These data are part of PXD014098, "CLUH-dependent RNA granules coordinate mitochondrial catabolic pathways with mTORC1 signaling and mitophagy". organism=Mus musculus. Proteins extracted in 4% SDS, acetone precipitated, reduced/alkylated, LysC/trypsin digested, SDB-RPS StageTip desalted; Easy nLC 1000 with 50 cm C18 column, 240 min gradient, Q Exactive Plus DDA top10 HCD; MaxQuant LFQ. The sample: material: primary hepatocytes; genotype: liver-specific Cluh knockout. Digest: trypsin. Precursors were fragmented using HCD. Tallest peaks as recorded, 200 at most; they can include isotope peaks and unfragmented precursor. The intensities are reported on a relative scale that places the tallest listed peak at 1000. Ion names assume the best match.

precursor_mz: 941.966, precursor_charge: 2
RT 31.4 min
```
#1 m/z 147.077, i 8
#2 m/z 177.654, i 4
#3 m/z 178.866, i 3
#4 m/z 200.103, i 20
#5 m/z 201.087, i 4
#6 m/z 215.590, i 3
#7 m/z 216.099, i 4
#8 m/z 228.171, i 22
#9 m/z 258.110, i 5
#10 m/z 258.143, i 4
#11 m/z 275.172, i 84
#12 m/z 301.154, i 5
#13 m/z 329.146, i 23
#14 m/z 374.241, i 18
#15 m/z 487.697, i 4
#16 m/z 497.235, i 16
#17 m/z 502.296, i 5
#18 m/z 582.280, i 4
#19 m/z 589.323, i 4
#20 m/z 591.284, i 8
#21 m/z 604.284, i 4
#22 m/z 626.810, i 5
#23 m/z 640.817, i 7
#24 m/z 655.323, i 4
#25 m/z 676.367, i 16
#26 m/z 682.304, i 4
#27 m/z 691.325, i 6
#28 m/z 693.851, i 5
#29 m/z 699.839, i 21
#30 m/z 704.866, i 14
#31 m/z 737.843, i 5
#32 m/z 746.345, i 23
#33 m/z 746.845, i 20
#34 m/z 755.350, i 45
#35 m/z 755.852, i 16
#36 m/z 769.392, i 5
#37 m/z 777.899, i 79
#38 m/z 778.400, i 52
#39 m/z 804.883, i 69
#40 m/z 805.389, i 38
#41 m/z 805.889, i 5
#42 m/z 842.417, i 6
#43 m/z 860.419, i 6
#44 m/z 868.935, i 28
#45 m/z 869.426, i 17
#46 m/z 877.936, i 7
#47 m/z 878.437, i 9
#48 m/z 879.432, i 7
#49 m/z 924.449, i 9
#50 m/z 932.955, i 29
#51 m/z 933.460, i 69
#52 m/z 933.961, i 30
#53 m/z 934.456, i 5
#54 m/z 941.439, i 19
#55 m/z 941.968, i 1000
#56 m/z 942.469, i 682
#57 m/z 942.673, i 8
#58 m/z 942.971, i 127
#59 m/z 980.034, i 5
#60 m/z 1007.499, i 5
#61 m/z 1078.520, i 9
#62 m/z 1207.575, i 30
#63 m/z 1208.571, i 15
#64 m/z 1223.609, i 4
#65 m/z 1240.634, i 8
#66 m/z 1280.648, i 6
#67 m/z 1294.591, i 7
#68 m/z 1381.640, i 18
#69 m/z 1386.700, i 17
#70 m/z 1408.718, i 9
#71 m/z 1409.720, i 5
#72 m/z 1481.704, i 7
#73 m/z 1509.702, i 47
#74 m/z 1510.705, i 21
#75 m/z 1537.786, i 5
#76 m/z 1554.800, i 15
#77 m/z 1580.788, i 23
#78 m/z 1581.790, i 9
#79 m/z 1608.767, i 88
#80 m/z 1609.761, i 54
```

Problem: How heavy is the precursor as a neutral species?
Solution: 1881.917 Da, obtained as 2 × (m/z − 1.00728).

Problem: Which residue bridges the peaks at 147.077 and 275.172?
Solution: The observed gap, 128.095, agrees with the residue mass of lysine (K), 128.095.

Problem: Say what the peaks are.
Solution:
147.077  y1
275.172  y2
374.241  y3
502.296  y4
589.323  y5
676.367  y6
1386.700  y12
693.851  y12^2
1554.800  y14
777.899  y14^2
842.417  y15^2
877.936  y16^2
200.103  b3
329.146  b4
497.235  b6
1007.499  b10
1078.520  b11
1207.575  b12
604.284  b12^2
1294.591  b13
1381.640  b14
691.325  b14^2
1509.702  b15
755.350  b15^2
1608.767  b16
804.883  b16^2
868.935  b17^2
258.143  y2-17
1537.786  y14-17
769.392  y14-17^2
869.426  y16-17^2
746.345  b15-18^2
860.419  b17-17^2
1481.704  a15
932.955  parent-18^2
933.460  parent-17^2
941.968  parent^2
201.087  internal AE
216.099  internal SQ
228.171  internal VK
258.110  internal GAE
746.845  b15-18^2 iso1
755.852  b15^2 iso1
778.400  y14^2 iso1
805.389  b16^2 iso1
805.889  b16^2 iso2
878.437  y16^2 iso1
933.961  parent-17^2 iso1
934.456  parent-17^2 iso2
942.469  parent^2 iso1
942.971  parent^2 iso2
1208.571  b12 iso1
1510.705  b15 iso1
1609.761  b16 iso1

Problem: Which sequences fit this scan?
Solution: AGAEPAPERQAESSQVKQ
Reliability: 99%

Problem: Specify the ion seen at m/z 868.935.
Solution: Ion: b17^2. m/z: 868.935. Corresponds to the first 17 residues (AGAEPAPERQAESSQVK), charge 2+.

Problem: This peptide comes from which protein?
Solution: Kininogen 2 (Kng2, A0A338P699), residues 120 to 137.